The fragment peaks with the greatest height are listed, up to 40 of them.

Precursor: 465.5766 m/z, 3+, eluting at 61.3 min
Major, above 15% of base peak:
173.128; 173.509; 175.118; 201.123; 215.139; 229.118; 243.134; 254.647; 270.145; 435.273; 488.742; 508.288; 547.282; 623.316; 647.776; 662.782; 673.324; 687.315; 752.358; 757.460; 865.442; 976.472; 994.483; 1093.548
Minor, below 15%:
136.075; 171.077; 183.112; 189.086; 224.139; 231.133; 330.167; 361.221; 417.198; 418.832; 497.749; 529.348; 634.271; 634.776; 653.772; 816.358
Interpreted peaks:
m/z 171.077: int(ST-H2O)
m/z 173.128: a2
m/z 175.118: y1
m/z 183.112: b2-H2O
m/z 189.086: int(ST)
m/z 201.123: b2
m/z 215.139: int(EL-CO)
m/z 229.118: int(VE)
m/z 243.134: int(EL)
m/z 254.647: y3++
m/z 330.167: int(TVE)
m/z 361.221: y2
m/z 417.198: int(STVE)
m/z 488.742: y7-H2O++
m/z 497.749: y7++
m/z 508.288: y3
m/z 547.282: y8++
m/z 623.316: y4
m/z 752.358: y5
m/z 865.442: y6
m/z 976.472: y7-H2O
m/z 994.483: y7
m/z 1093.548: y8
First choice: ISTVELEDFK(cm)R 75%
Measured neutral mass: 1393.708 Da

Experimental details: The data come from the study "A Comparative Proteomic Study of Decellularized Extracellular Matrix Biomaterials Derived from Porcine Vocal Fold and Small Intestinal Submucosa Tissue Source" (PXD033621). Material from Sus scrofa was analysed. The digestion used trypsin. Instrument: Orbitrap Fusion.